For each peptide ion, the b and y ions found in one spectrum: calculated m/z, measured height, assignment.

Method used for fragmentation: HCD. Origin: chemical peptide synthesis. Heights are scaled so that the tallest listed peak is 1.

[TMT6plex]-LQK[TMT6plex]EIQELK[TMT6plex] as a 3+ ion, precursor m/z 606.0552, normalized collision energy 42
- "343.25","0.46" = b1
- "376.28","0.77" = y1
- "414.79","0.20" = b3(2+)
- "471.31","0.33" = b2
- "479.31","1.00" = b4(2+)
- "489.36","0.53" = y2
- "535.85","0.25" = b5(2+)
- "599.88","0.45" = b6(2+)
- "618.40","0.38" = y3
- "664.40","0.42" = b7(2+)
- "673.43","0.20" = y7(2+)
- "720.94","0.13" = b8(2+)
- "737.46","0.19" = y8(2+)
- "746.46","0.39" = y4
- "828.57","0.05" = b3
- "859.55","0.22" = y5
- "957.61","0.14" = b4
- "988.59","0.14" = y6
- "1070.70","0.06" = b5
- "1198.76","0.05" = b6
- "1327.80","0.04" = b7

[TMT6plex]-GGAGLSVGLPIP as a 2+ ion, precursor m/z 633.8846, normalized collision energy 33
- "116.07","0.39" = y1
- "326.21","0.17" = y3
- "415.25","0.30" = b3
- "472.27","0.07" = b4
- "585.36","0.17" = b5
- "672.39","0.25" = b6
- "771.46","0.13" = b7
- "828.48","1.00" = b8
- "923.56","0.07" = y10
- "941.56","0.85" = b9
- "1151.70","0.06" = b11

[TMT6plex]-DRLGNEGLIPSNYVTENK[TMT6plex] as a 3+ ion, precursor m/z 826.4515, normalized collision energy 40
- "251.15","0.03" = b2(2+)
- "336.21","0.01" = b4(2+)
- "345.20","0.06" = b1
- "376.28","0.33" = y1
- "393.23","0.05" = b5(2+)
- "457.75","0.19" = b6(2+)
- "486.26","0.78" = b7(2+)
- "490.32","0.53" = y2
- "501.30","0.06" = b2
- "542.80","0.82" = b8(2+)
- "599.34","0.41" = b9(2+)
- "614.38","0.01" = b3
- "619.36","0.36" = y3
- "647.87","0.05" = b10(2+)
- "671.40","0.02" = b4
- "691.39","0.07" = b11(2+)
- "720.41","1.00" = y4
- "748.41","0.19" = b12(2+)
- "785.45","0.05" = b5
- "819.48","0.41" = y5
- "829.94","0.05" = b13(2+)
- "914.49","0.12" = b6
- "971.51","0.36" = b7
- "982.54","0.15" = y6
- "1051.54","0.01" = b17(2+)
- "1084.59","0.53" = b8
- "1096.58","0.08" = y7
- "1183.62","0.09" = y8
- "1197.68","0.30" = b9
- "1280.67","0.22" = y9
- "1381.76","0.02" = b11
- "1495.81","0.06" = b12

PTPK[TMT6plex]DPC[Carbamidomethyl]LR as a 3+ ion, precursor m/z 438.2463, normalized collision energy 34
- "175.12","0.12" = y1
- "199.11","0.19" = b2
- "273.15","0.06" = y4(2+)
- "288.20","0.02" = y2
- "327.21","0.01" = b4(2+)
- "330.66","0.02" = y5(2+)
- "384.73","0.06" = b5(2+)
- "448.23","0.03" = y3
- "509.29","0.07" = y6(2+)
- "545.29","1.00" = y4
- "557.82","1.00" = y7(2+)
- "608.34","0.16" = y8(2+)
- "660.31","0.03" = y5

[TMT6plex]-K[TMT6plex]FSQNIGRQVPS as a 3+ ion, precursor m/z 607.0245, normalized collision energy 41
- "203.10","0.95" = y2
- "294.22","0.27" = b1(2+)
- "367.75","0.18" = b2(2+)
- "411.27","0.27" = b3(2+)
- "475.30","0.39" = b4(2+)
- "532.32","1.00" = b5(2+)
- "587.43","0.13" = b1
- "588.86","0.24" = b6(2+)
- "617.37","0.42" = b7(2+)
- "643.35","0.17" = y6
- "695.42","0.33" = b8(2+)
- "756.44","0.09" = y7
- "759.45","0.08" = b9(2+)
- "870.48","0.09" = y8
- "998.54","0.08" = y9
- "1063.63","0.07" = b5
- "1085.57","0.13" = y10
- "1232.64","0.09" = y11

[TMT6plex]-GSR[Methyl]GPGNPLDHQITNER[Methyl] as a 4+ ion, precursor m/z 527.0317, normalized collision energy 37
- "189.13","0.09" = y1
- "272.67","0.02" = b3(2+)
- "287.19","0.02" = b1
- "318.18","0.02" = y2
- "378.22","0.02" = b6(2+)
- "432.22","0.05" = y3
- "435.24","0.41" = b7(2+)
- "444.57","0.15" = b11(3+)
- "456.24","0.07" = y7(2+)
- "483.77","0.04" = b8(2+)
- "487.26","0.17" = b12(3+)
- "513.75","0.01" = y8(2+)
- "524.95","0.02" = b13(3+)
- "533.27","0.30" = y4
- "540.31","0.09" = b9(2+)
- "597.83","1.00" = b10(2+)
- "618.82","0.02" = y10(2+)
- "646.35","0.33" = y5
- "666.35","0.17" = b11(2+)
- "730.38","0.02" = b12(2+)
- "774.41","0.16" = y6
- "869.48","0.02" = b7
- "911.47","0.02" = y7
- "1026.50","0.02" = y8
- "1194.64","0.03" = b10

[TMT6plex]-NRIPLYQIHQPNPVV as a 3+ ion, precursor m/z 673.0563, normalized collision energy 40
- "217.15","0.04" = y2
- "250.66","0.06" = b2(2+)
- "314.21","0.18" = y3
- "344.21","0.01" = b1
- "355.73","0.01" = b4(2+)
- "412.27","0.03" = b5(2+)
- "493.80","0.10" = b6(2+)
- "500.31","0.06" = b2
- "525.30","0.02" = y5
- "557.83","1.00" = b7(2+)
- "613.40","0.03" = b3
- "614.37","0.68" = b8(2+)
- "682.90","0.47" = b9(2+)
- "746.93","0.25" = b10(2+)
- "823.54","0.02" = b5
- "852.48","0.04" = b12(2+)
- "986.60","0.04" = b6
- "1114.66","0.13" = b7
- "1227.74","0.15" = b8
- "1364.80","0.02" = b9